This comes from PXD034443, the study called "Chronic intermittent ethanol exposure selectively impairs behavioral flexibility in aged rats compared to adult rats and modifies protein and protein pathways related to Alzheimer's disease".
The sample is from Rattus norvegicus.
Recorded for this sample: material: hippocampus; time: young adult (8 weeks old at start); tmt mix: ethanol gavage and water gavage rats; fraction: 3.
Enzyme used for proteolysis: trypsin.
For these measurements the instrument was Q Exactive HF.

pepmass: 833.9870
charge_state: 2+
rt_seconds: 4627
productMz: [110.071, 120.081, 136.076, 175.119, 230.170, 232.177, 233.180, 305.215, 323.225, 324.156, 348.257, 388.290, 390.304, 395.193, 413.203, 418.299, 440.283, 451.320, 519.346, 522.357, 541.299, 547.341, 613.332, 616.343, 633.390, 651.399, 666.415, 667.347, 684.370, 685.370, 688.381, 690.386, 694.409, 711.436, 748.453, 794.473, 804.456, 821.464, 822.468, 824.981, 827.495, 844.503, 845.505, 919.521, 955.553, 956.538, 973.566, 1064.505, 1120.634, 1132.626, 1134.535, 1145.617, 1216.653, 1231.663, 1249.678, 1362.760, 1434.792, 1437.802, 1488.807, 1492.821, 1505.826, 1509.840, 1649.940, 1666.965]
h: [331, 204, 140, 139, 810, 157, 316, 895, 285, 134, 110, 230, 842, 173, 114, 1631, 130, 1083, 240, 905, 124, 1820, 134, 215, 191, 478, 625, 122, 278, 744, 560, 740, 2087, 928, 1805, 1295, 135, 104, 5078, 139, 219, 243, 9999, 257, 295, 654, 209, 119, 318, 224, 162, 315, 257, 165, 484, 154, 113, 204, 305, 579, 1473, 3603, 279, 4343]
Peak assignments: 451.320 y1 +K[+304.2071] | 522.357 y2 +A | 651.399 y3 +E | 748.453 y4 +P | 845.505 y5 +P | 973.566 y6 +Q | 1120.634 y7 +F | 1249.678 y8 +E | 418.299 b1 +[+304.2071]-I | 547.341 b2 +E | 694.409 b3 +F | 822.468 b4 +Q | 919.521 b5 +P | 1145.617 b7 +PE | 1216.653 b8 +A | 633.390 y3-H2O | 827.495 y5-H2O | 955.553 y6-H2O | 956.538 y6-NH3 | 1231.663 y8-H2O | 804.456 b4-H2O | 390.304 a1 | 519.346 a2 | 666.415 a3 | 794.473 a4 | 824.981 p-H2O^2 | 1666.965 p | 324.156 PPE internal | 395.193 PPEA internal | 120.081 F immonium | 305.215 cleaved tag
Assignment: [+304.2071]-IEFQPPEAK[+304.2071]
Posterior probability: 99%
Chemical formula: C65[13C]14H125N13[15N]4O21; Intensity explained: 72%; Protein match: (E3-independent) E2 ubiquitin-conjugating enzyme (Ube2o, A0A8I6A0W6); Position in protein: 944-952; Observed mass: 1665.959 Da